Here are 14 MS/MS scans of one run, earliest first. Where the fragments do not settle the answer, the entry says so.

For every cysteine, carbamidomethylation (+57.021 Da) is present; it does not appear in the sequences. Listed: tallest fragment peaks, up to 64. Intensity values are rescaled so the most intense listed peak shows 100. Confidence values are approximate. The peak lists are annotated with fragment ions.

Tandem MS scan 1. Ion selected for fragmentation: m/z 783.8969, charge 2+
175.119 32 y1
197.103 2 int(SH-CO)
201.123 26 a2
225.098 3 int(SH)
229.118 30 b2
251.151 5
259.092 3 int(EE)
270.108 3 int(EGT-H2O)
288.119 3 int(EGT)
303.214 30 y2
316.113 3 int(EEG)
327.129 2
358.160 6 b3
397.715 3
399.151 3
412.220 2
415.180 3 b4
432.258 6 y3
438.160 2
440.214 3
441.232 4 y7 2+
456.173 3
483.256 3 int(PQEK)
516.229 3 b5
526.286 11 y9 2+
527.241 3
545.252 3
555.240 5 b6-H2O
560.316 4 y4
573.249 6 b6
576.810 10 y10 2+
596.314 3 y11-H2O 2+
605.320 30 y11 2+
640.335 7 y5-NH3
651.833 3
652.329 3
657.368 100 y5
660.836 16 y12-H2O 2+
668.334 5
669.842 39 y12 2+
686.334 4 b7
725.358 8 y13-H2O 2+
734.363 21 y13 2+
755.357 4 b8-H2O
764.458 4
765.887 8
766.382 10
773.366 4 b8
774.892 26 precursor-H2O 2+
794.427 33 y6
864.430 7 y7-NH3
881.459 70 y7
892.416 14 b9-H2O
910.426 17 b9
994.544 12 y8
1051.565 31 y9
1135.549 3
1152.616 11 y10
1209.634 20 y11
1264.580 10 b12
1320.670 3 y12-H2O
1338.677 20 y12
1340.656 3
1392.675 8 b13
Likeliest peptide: VEEGTGISHPQEKR (99%)
PTMs: none
Residues whose order the peaks leave open: none

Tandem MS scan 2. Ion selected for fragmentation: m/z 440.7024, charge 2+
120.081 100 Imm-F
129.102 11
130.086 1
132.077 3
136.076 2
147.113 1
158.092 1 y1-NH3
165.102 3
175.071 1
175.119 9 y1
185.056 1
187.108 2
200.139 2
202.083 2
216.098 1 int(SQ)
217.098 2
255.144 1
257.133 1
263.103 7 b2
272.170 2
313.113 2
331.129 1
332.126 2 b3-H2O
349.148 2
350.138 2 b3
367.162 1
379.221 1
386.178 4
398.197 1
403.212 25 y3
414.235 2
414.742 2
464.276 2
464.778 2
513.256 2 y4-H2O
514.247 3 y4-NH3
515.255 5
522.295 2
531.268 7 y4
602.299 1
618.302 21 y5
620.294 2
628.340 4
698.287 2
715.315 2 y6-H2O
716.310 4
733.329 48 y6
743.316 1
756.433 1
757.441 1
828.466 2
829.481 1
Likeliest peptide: FN[Deamidated]SQPMR (99%)
PTMs: deamidation on N2
Protein match: Vitellogenin domain-containing protein (apobb.1, A0A8C4GX89)
Residues whose order the peaks leave open: P5-M6

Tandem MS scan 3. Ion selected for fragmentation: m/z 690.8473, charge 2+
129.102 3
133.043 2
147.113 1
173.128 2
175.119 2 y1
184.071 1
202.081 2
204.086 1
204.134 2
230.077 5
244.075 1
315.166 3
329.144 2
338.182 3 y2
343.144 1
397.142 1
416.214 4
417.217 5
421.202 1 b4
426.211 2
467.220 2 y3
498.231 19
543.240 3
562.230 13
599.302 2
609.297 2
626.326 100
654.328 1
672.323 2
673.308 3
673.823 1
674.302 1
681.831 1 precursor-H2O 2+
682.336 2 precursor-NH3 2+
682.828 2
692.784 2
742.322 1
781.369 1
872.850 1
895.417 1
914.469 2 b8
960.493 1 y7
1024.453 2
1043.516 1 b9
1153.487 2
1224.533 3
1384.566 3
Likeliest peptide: AVIDKHIDEYR with a sodium ion in place of a proton (+21.982 Da) (unlocalised) (40%); other (60%)

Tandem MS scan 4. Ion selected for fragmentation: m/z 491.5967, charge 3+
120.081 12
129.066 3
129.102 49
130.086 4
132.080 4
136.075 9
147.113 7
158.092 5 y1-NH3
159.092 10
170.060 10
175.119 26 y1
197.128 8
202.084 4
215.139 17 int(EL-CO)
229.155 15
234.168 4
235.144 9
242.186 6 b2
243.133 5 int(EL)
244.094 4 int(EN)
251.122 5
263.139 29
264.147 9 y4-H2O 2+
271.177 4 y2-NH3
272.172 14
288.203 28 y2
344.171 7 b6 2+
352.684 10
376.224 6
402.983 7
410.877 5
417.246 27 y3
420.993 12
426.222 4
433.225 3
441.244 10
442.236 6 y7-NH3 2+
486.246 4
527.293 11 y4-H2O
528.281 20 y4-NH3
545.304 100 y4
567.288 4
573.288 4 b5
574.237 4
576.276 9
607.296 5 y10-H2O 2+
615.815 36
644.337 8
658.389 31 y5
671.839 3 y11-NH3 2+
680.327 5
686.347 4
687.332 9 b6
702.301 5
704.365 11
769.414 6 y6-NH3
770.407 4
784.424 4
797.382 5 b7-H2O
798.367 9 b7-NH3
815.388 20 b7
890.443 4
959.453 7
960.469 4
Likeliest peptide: LKN[Deamidated]SENQIQELR (85%); LKNSEN[Deamidated]QIQELR (10%)
The peaks do not settle the modification site.
PTMs: deamidation on N3
Protein match: C1q domain-containing protein (LOC127363984, A0A8P4FZY9)
Residues whose order the peaks leave open: L1-K2, N3-E5

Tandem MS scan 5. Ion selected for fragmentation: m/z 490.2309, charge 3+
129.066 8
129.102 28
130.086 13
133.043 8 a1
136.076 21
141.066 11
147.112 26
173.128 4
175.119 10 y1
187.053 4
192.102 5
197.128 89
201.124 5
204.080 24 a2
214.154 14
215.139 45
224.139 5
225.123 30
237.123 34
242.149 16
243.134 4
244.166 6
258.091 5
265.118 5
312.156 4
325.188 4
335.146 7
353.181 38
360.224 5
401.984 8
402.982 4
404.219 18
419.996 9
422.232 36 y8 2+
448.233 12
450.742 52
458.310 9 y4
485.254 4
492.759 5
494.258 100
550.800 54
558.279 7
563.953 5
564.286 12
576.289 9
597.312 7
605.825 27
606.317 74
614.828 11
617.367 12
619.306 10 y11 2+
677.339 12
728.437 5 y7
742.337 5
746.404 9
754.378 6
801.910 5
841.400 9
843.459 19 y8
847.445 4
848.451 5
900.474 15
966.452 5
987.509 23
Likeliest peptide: CAPCHN[Deamidated]NGVAVLR (35%); CAPCHNN[Deamidated]GVAVLR (5%); other (60%)
The peaks do not settle the modification site.

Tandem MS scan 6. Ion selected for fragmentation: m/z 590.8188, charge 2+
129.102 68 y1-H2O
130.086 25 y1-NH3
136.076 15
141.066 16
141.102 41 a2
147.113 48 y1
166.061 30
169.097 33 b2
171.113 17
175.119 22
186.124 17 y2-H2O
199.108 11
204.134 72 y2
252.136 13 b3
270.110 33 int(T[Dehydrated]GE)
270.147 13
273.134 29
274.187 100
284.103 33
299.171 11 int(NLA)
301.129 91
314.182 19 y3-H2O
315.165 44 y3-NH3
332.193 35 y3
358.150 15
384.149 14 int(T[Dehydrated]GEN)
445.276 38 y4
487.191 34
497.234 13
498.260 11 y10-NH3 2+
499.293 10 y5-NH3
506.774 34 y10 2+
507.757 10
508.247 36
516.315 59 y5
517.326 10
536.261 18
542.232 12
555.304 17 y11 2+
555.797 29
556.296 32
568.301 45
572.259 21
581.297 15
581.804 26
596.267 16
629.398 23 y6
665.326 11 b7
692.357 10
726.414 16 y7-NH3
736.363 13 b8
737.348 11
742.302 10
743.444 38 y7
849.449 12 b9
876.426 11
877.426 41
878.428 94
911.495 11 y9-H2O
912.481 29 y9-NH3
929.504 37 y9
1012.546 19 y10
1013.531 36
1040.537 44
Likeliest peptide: APT[Dehydrated]GENLALQGK (80%); APTGE[Dehydrated]NLALQGK (10%)
The peaks do not settle the modification site.

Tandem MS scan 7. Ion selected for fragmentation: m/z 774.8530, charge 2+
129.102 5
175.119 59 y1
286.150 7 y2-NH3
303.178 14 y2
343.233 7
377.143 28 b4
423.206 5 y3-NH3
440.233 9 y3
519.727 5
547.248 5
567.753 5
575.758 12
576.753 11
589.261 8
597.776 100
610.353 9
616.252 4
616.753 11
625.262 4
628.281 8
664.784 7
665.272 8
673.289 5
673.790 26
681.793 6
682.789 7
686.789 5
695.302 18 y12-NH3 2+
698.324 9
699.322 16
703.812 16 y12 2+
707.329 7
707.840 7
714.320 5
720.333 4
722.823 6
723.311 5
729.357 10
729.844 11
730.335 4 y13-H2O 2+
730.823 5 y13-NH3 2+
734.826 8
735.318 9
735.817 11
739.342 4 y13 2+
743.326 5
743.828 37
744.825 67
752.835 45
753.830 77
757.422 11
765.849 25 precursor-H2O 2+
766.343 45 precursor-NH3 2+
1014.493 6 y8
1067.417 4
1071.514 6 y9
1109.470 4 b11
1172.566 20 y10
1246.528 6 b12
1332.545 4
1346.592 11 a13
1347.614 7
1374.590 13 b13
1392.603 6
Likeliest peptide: AAPDTGPCFGLHQR, carrying a sodium ion in place of a proton (+21.982 Da) at an undetermined site (90%)
Protein match: Protein AMBP (LOC127370529, A0A8P4GKL5)

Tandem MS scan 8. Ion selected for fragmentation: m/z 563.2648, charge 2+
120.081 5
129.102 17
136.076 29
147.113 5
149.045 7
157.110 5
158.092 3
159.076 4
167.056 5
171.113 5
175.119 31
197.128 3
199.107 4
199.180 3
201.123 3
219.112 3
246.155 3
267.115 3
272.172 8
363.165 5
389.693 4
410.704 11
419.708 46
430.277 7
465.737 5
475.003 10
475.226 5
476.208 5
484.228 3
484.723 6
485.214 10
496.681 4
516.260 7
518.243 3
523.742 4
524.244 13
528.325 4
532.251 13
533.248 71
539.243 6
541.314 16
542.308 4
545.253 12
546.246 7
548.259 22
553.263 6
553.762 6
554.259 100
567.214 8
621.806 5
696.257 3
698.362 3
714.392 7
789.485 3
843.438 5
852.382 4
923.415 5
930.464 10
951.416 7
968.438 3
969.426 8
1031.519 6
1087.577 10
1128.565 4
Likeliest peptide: no confident match

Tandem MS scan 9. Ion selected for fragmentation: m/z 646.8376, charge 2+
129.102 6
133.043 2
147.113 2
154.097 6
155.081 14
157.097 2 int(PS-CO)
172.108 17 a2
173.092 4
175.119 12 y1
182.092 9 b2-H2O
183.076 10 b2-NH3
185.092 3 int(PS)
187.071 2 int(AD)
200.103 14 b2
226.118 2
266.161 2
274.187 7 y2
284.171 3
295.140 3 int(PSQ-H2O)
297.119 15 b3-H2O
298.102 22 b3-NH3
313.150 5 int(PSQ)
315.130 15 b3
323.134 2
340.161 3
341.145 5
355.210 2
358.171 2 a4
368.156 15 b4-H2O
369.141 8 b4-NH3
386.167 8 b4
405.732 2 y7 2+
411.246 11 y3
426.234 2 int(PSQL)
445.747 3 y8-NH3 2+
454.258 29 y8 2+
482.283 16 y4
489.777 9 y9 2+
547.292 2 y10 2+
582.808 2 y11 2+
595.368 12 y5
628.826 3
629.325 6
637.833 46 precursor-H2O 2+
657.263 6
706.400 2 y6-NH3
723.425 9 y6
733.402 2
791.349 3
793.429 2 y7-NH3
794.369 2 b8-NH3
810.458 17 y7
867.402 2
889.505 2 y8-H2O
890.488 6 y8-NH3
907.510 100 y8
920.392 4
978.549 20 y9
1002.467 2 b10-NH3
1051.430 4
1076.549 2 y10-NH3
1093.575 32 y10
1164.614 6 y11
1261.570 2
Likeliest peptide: QADAPSQLAHVR (99%)
PTMs: none
Protein match: Apolipoprotein A-I (LOC127362115, A0A8P4GDQ8)
Residues whose order the peaks leave open: none

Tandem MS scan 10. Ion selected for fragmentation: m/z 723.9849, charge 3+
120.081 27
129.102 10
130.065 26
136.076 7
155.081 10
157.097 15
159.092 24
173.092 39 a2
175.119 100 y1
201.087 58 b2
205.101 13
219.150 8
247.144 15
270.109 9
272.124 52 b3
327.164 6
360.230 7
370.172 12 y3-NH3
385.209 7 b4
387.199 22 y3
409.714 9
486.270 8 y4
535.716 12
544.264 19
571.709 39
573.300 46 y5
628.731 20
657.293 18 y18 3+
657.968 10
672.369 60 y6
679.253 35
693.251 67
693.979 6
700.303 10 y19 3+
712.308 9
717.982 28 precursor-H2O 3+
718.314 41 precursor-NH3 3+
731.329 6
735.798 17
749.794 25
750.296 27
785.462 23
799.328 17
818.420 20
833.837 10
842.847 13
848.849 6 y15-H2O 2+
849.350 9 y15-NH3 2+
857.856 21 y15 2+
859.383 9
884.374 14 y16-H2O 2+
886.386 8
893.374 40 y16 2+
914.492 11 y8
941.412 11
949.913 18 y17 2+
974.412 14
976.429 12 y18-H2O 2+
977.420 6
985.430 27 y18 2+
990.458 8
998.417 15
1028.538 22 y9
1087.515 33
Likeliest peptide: AEALASQASCDNEIVSVPDR plus a calcium ion in place of two protons (+37.947 Da), site not determined (90%)

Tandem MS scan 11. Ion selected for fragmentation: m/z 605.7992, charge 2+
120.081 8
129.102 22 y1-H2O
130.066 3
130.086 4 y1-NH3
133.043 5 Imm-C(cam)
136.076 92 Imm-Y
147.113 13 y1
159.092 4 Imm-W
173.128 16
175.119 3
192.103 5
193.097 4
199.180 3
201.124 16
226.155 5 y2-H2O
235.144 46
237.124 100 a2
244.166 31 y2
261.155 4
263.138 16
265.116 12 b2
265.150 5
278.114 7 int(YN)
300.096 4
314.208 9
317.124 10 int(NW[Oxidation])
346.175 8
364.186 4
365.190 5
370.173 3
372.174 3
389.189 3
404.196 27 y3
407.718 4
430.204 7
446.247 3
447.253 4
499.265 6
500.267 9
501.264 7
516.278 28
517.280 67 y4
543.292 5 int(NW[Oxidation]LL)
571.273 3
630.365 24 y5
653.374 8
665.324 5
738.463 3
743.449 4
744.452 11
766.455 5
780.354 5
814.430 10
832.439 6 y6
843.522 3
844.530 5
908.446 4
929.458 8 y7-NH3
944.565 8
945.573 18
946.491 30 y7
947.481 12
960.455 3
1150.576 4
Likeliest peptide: TYNW[Oxidation]LLCPK (90%)
PTMs: oxidation on W4
Residues whose order the peaks leave open: T1-Y2

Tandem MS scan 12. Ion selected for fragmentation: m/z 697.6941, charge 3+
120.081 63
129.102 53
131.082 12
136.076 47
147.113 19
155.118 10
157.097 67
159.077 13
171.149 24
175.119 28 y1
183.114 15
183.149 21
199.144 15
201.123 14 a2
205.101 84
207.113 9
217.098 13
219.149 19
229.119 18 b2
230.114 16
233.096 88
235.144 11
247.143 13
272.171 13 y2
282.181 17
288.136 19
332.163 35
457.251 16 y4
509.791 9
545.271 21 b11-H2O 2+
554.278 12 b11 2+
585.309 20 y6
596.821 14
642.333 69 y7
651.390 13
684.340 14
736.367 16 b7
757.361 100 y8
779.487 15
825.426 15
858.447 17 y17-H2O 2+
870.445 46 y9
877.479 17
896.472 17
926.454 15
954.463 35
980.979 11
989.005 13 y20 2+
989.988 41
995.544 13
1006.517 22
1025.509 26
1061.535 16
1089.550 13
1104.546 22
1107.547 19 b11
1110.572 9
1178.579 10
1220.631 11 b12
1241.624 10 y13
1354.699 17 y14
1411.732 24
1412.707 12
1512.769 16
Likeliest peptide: LN[Deamidated]GAEIHIGNSLLDGGAANPR at M+1 (90%)
PTMs: deamidation on N2
Protein match: Fucose binding lectin (B5AXH0)
Residues whose order the peaks leave open: G3-H7, G9-S11, G16-A17, A18-N19

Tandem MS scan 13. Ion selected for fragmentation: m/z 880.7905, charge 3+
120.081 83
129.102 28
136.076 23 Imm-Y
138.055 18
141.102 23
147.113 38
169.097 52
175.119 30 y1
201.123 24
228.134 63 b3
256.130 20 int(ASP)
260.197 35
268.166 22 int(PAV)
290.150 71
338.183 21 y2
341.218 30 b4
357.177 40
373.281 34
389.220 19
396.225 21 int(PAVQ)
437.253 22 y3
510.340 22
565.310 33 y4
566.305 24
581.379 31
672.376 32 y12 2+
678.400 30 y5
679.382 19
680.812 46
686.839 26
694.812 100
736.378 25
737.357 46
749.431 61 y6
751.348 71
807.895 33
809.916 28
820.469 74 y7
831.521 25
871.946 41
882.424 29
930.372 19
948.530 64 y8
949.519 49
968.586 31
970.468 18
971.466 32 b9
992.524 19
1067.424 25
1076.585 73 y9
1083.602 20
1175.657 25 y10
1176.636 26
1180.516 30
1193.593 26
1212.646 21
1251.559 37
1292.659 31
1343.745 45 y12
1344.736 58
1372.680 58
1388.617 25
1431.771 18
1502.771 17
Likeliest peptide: GAVIQCVN[Deamidated]QPAASPAVQQAAIQVYR (15%); GAVIQCVNQ[Deamidated]PAASPAVQQAAIQVYR (10%); GAVIQ[Deamidated]CVNQPAASPAVQQAAIQVYR (10%); other (65%)
The peaks do not settle the modification site.

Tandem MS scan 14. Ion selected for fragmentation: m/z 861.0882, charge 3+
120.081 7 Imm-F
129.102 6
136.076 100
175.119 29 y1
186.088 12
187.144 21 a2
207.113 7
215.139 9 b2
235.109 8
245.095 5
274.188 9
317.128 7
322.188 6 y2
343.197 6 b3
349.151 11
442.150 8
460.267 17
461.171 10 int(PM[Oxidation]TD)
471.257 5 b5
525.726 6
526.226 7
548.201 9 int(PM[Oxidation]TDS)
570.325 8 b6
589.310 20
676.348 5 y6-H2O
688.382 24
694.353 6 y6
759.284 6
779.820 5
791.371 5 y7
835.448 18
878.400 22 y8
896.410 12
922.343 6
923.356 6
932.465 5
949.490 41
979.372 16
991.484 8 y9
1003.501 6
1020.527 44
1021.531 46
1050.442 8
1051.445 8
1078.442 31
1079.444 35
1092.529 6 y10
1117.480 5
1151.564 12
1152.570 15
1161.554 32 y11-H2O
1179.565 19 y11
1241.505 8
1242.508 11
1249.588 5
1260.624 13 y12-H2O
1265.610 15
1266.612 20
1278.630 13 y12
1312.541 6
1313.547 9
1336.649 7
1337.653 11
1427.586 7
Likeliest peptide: TLQGAVSPM[Oxidation]TDSVVSTISD[Dehydrated]ATAEFR (25%); TLQGAVSPM[Oxidation]TDSVVSTISDAT[Dehydrated]AEFR (10%); other (65%)
The peaks do not settle the modification site.

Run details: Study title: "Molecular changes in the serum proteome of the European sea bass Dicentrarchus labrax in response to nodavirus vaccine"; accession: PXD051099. Species: Dicentrarchus labrax. The sample: material: blood serum. The digesting enzyme was trypsin. Instrument of acquisition: Orbitrap Exploris 480.